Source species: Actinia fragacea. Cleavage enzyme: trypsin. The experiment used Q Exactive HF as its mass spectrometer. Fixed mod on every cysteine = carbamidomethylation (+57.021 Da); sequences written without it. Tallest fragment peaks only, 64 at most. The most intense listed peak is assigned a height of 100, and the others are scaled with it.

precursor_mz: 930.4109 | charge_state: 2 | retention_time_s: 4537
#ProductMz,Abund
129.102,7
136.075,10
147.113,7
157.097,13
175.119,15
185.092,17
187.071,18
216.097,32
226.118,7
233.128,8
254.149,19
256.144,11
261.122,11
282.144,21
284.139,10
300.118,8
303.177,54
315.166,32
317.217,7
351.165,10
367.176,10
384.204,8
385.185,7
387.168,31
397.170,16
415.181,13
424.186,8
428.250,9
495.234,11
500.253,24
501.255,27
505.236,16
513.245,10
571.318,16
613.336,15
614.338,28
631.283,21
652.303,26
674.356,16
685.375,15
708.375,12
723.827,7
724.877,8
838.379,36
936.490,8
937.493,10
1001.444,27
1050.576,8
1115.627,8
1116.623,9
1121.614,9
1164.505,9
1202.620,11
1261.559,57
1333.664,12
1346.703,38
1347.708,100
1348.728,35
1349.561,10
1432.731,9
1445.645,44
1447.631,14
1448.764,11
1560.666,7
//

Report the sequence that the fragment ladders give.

Neutral mass 1858.807 Da (precursor m/z 930.4109, 2+).

The y-ion series, read from the C-terminus, with a start of 19.018 (water plus a proton):
y1 175.119: +156.101 = R
y2 303.177: +128.058 = Q
y4 505.236: +202.059 = a gap (could be A + M, or D + S, in either order)
y5 652.303: +147.067 = F
y6 838.379: +186.076 = W
y7 1001.444: +163.065 = Y
y8 1164.505: +163.061 = Y
y9 1261.559: +97.054 = P
y11 1445.645: +184.086 = a gap (could be P + S, in either order)
y12 1560.666: +115.021 = D
What remains between the final y ion and the whole peptide (MH+)? 299.15 = a gap (could be L/I + W, in either order)

b ions in order from the N-terminus, measured from a proton (1.007):
b 187.071: +186.064 = a gap (could be W, or A + D, or E + G, in either order)
b 415.181: +228.110 = a gap (could be D + L/I, or E + V, or M + P, in either order)

The complement of y 1560.666 lies 113.08 from b 187.071: L/I

These singly charged ions give only part of the sequence: (186.064 Da)LD(184.086 Da)PYYWF(202.059 Da)QR. Each L may be isoleucine.

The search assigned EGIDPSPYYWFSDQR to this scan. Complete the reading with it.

186.064 Da is EG, whose residues add up to 186.064.
184.086 Da is PS, whose residues add up to 184.085.
202.059 Da is SD, whose residues add up to 202.059.
Peptide mass: 1858.816 Da (calculated).

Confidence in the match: 0.90
Peak assignments: y1 175.119, y2 303.177, y4 505.236, y5 652.303, y6 838.379, y7 1001.444, y8 1164.505, y9 1261.559, y9^2 631.283, y11 1445.645, y12 1560.666, b2 187.071, b4 415.181, b3-H2O 282.144, b4-H2O 397.170, int(DPS) 300.118, int(PYY) 424.186, immonium Y 136.075
Probably co-isolated: TNVIVMGDLIQDTDVVK/2 at m/z 930.49, with y1 147.113, b2 216.097, b3 315.166, b4 428.250, y11 1202.620, y12 1333.664, y13 1432.731